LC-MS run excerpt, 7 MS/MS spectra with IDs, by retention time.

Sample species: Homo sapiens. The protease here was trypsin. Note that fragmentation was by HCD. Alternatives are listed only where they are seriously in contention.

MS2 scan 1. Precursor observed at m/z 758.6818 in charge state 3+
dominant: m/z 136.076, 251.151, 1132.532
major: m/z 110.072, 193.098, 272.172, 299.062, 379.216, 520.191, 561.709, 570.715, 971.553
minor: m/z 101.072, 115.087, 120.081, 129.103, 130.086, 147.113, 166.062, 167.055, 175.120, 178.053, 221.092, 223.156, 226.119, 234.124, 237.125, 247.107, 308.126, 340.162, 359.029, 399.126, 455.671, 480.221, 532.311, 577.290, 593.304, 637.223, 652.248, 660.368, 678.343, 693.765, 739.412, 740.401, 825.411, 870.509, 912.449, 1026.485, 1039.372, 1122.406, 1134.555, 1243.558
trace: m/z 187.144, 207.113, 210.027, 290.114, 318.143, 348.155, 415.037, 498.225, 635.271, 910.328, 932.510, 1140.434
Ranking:
* LHC(cam)SHC(cam)DETYTLPQNGTIK (confidence 0.99)
Formula: C95H148N28O33S2
Calculated mass: 2273.0205 Da
Peak annotations: 147.113 -> y1, 532.311 -> y5, 660.368 -> y6, 379.216 -> y7^2+, 870.509 -> y8, 971.553 -> y9, 251.151 -> b2, 635.271 -> b5, 318.143 -> b5^2+, 910.328 -> b7, 455.671 -> b7^2+, 1039.372 -> b8, 520.191 -> b8^2+, 1140.434 -> b9, 570.715 -> b9^2+, 652.248 -> b10^2+, 129.103 -> y1-H2O, 130.086 -> y1-NH3, 739.412 -> y7-H2O, 740.401 -> y7-NH3, 1122.406 -> b9-H2O, 561.709 -> b9-H2O^2+, 693.765 -> b11-H2O^2+, 223.156 -> a2, 226.119 -> internal-PQ, 340.162 -> internal-PQN, 101.072 -> imm Q, 110.072 -> imm H, 136.076 -> imm Y

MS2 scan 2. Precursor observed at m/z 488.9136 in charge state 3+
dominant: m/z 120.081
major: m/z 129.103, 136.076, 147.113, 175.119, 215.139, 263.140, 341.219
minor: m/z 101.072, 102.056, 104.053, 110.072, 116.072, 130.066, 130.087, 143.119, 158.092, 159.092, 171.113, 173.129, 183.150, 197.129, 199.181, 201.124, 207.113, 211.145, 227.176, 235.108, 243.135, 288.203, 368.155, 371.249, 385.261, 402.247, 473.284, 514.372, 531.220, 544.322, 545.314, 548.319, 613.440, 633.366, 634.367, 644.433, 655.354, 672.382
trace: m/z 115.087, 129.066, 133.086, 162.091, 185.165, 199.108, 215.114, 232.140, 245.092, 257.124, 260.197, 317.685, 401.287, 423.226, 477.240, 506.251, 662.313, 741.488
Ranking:
* EGAQYLMQAAGLGR (confidence 0.99)
Formula: C62H101N19O20S
Calculated mass: 1463.7191 Da
Peak annotations: 175.119 -> y1, 232.140 -> y2, 402.247 -> y4, 473.284 -> y5, 544.322 -> y6, 672.382 -> y7, 662.313 -> b6, 158.092 -> y1-NH3, 215.114 -> y2-NH3, 655.354 -> y7-NH3, 368.155 -> b4-H2O, 531.220 -> b5-H2O, 102.056 -> a1, 257.124 -> internal-GAQ, 101.072 -> imm Q, 104.053 -> imm M, 136.076 -> imm Y

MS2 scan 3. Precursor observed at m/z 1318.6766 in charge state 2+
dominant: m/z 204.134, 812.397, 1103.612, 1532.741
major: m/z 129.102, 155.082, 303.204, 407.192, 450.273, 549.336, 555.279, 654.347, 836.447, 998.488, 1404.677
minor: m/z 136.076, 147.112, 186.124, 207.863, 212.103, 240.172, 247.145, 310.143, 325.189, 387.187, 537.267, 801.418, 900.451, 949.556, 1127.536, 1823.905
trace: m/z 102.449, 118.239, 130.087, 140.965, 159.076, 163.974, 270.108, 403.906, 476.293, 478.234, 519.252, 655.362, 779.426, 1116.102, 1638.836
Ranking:
* KYGGPPPDSVYSGVQPGIGTEVFVGK selected as M+1 (confidence 0.90)
Formula: C121H183N29O37
Calculated mass: 2634.3330 Da
Peak annotations: 147.112 -> y1, 204.134 -> y2, 303.204 -> y3, 450.273 -> y4, 549.336 -> y5, 779.426 -> y7, 836.447 -> y8, 1103.612 -> y11, 812.397 -> b8, 998.488 -> b10, 1404.677 -> b14, 1532.741 -> b15, 900.451 -> b18^2+, 129.102 -> y1-H2O, 130.087 -> y1-NH3, 186.124 -> y2-H2O, 155.082 -> internal-GP, 159.076 -> internal-GT, 212.103 -> internal-GGP, 247.145 -> internal-VF, 325.189 -> internal-VQP, 387.187 -> internal-GTEV, 407.192 -> internal-PPPD, 555.279 -> internal-PGIGTE, 136.076 -> imm Y

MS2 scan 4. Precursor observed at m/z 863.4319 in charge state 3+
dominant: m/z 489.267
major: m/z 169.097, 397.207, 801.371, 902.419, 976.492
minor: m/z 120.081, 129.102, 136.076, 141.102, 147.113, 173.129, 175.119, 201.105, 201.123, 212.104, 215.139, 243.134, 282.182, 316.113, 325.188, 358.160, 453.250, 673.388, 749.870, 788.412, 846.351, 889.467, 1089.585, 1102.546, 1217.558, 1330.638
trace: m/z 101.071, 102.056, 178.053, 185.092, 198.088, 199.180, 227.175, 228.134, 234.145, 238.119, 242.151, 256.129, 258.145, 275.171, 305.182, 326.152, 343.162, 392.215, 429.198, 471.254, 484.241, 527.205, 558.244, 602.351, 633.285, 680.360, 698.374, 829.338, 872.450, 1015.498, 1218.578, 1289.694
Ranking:
* LEDAESSNPNLQSLLSTDALPSASK selected as M+1 (confidence 0.90)
Formula: C108H179N29O44
Calculated mass: 2586.2661 Da
Peak annotations: 147.113 -> y1, 234.145 -> y2, 305.182 -> y3, 392.215 -> y4, 489.267 -> y5, 602.351 -> y6, 673.388 -> y7, 788.412 -> y8, 889.467 -> y9, 976.492 -> y10, 1089.585 -> y11, 1289.694 -> y13, 243.134 -> b2, 358.160 -> b3, 429.198 -> b4, 558.244 -> b5, 846.351 -> b8, 129.102 -> y1-H2O, 471.254 -> y5-H2O, 215.139 -> a2, 238.119 -> internal-PSA-H2O, 256.129 -> internal-PSA, 282.182 -> internal-ALP, 316.113 -> internal-EDA, 325.188 -> internal-PNL, 343.162 -> internal-PSAS, 397.207 -> internal-DALP, 101.071 -> imm Q, 102.056 -> imm E

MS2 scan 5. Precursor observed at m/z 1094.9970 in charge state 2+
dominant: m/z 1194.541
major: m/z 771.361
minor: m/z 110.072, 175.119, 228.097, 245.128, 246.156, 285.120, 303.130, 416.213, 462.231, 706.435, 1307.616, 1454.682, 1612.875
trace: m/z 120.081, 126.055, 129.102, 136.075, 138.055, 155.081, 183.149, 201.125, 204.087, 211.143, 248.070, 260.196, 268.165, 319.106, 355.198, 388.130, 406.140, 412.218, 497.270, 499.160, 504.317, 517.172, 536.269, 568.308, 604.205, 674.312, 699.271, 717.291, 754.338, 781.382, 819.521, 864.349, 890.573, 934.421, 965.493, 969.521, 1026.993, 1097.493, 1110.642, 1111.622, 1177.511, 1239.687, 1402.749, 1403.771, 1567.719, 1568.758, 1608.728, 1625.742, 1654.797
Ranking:
* SC(cam)ASESLFLPYYPPDSEAR (confidence 0.99)
Formula: C97H141N23O33S
Calculated mass: 2187.9783 Da
Peak annotations: 175.119 -> y1, 246.156 -> y2, 462.231 -> y4, 674.312 -> y6, 771.361 -> y7, 934.421 -> y8, 1097.493 -> y9, 1194.541 -> y10, 1307.616 -> y11, 1454.682 -> y12, 1654.797 -> y14, 248.070 -> b2, 319.106 -> b3, 406.140 -> b4, 754.338 -> y7-NH3, 1177.511 -> y10-NH3, 388.130 -> b4-H2O, 517.172 -> b5-H2O, 604.205 -> b6-H2O, 717.291 -> b7-H2O, 864.349 -> b8-H2O, 183.149 -> internal-LP-CO, 201.125 -> internal-SL, 211.143 -> internal-LP, 120.081 -> imm F, 136.075 -> imm Y

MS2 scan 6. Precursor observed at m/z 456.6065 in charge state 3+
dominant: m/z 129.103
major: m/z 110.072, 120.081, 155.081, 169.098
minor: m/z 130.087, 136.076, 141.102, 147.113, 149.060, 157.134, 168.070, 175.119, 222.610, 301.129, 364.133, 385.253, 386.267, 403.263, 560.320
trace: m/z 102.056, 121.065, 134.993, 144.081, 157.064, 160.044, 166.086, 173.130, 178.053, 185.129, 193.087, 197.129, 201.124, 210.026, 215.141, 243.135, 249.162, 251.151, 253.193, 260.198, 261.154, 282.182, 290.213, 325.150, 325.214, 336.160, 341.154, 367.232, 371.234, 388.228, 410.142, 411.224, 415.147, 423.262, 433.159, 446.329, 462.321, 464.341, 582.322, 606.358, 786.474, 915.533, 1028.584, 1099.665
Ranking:
* (carb)-KPALELLHYLK (confidence 0.98)
Formula: C65H106N16O16
Calculated mass: 1366.7973 Da
Peak annotations: 147.113 -> y1, 260.198 -> y2, 423.262 -> y3, 560.320 -> y4, 915.533 -> y7, 1099.665 -> y9, 582.322 -> b5, 129.103 -> y1-H2O, 130.087 -> y1-NH3, 251.151 -> b2-H2O, 282.182 -> internal-PAL, 411.224 -> internal-PALE, 102.056 -> imm E, 110.072 -> imm H, 136.076 -> imm Y

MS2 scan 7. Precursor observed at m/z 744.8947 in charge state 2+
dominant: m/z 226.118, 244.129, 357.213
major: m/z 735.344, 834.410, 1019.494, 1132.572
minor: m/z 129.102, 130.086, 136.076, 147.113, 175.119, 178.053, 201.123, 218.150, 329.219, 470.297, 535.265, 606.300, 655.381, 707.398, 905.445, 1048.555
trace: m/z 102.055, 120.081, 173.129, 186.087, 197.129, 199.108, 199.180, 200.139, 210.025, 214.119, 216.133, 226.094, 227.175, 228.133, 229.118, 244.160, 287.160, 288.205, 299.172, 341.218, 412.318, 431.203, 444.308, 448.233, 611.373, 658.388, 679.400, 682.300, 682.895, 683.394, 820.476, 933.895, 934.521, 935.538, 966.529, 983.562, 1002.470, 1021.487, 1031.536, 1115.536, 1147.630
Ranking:
* (carb)-SLLINAVEASC(cam)IR (confidence 0.99)
Formula: C62H109N19O21S
Calculated mass: 1487.7766 Da
Peak annotations: 175.119 -> y1, 288.205 -> y2, 448.233 -> y3, 535.265 -> y4, 606.300 -> y5, 735.344 -> y6, 834.410 -> y7, 905.445 -> y8, 1019.494 -> y9, 1132.572 -> y10, 244.129 -> b2, 357.213 -> b3, 470.297 -> b4, 655.381 -> b6, 431.203 -> y3-NH3, 1002.470 -> y9-NH3, 226.118 -> b2-H2O, 216.133 -> a2, 329.219 -> a3, 186.087 -> internal-NA, 199.180 -> internal-LL-CO, 200.139 -> internal-IN-CO, 201.123 -> internal-VE-CO, 227.175 -> internal-LL, 228.133 -> internal-IN, 229.118 -> internal-VE, 299.172 -> internal-INA, 341.218 -> internal-LIN, 102.055 -> imm E